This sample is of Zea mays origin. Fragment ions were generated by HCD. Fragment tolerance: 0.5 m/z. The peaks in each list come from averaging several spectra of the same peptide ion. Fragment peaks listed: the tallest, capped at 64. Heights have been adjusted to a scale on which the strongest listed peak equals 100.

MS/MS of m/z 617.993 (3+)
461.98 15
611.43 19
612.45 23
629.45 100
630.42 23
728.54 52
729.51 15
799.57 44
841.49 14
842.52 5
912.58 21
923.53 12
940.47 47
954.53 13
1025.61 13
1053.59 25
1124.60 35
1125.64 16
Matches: {"VNWMHNSALAVQVLNR": "fairly high"}
Modified residues: none | Theoretical neutral mass: 1850.9574 Da | Explained intensity: 89% | Bonds covered: 4 of 15 | Order taken from the database: V1-A8, Q12-R16
Interpreted peaks: b8-18^2+ 461.98; y5-18 611.43; y5 629.45; y5 iso1 630.42; y6 728.54; y6 iso1 729.51; y7 799.57; a7 841.49; y8 912.58; b8 940.47; a9 1025.61; b9 1053.59; b10 1124.60; b10 iso1 1125.64